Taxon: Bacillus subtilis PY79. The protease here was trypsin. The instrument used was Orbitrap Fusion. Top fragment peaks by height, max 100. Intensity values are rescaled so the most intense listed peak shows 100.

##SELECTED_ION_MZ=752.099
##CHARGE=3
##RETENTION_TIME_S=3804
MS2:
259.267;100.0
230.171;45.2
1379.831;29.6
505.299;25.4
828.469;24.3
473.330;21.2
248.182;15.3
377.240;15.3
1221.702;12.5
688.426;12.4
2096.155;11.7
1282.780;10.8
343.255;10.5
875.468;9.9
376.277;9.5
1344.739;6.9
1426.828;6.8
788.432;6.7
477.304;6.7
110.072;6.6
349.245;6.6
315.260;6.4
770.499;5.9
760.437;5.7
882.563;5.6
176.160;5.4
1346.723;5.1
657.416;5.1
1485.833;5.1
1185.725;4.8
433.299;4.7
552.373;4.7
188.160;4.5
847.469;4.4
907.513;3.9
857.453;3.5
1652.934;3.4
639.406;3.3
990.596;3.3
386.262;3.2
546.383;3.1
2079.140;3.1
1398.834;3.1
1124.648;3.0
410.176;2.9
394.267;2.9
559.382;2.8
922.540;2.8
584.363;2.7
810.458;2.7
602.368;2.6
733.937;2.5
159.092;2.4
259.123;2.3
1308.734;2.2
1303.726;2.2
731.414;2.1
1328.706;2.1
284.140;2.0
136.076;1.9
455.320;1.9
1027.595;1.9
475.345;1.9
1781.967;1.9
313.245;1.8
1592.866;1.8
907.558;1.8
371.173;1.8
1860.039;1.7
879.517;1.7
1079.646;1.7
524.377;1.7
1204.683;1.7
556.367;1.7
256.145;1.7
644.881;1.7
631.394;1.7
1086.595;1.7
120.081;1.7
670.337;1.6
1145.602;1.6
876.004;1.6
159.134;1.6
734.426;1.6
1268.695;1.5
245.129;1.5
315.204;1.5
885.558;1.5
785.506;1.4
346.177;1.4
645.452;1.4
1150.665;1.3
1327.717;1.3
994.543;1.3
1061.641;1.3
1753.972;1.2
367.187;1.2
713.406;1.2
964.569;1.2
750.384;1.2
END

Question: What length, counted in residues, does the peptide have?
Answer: Number of residues: 13.

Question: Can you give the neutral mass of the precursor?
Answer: 2253.275 Da [(m/z − 1.00728) × 3].

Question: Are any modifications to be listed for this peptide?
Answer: Yes, the following: a TMT 6/10/11-plex tag on the N-terminus, a TMT 6/10/11-plex tag on K8 and a TMT 6/10/11-plex tag on K13.

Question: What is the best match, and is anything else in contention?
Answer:
1. [TMT6plex]-FQPWSPPK[TMT6plex]PEEPK[TMT6plex]: 99%

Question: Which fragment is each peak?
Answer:
  120.081 immonium F
  159.092 immonium W
  230.171 cleaved tag
  349.245 a1
  371.173 PWS internal
  376.277 y1
  377.240 b1
  455.320 y2-H2O
  473.330 y2
  477.304 a2
  505.299 b2
  552.373 PPK[TMT6plex] internal
  584.363 y3-H2O
  602.368 y3
  639.406 SPPK[TMT6plex] internal
  713.406 y4-H2O
  731.414 y4
  733.937 y9²⁺
  760.437 a4
  788.432 b4
  810.458 y5-H2O
  828.469 y5
  847.469 a5
  857.453 b5-H2O
  875.468 b5
  907.513 PPK[TMT6plex]PEE internal
  922.540 PWSPPK[TMT6plex] internal
  1185.725 y6
  1282.780 y7
  1379.831 y8
  1398.834 a8
  1426.828 b8
  1652.934 b10
  1753.972 a11
  1781.967 b11
  1860.039 y12-H2O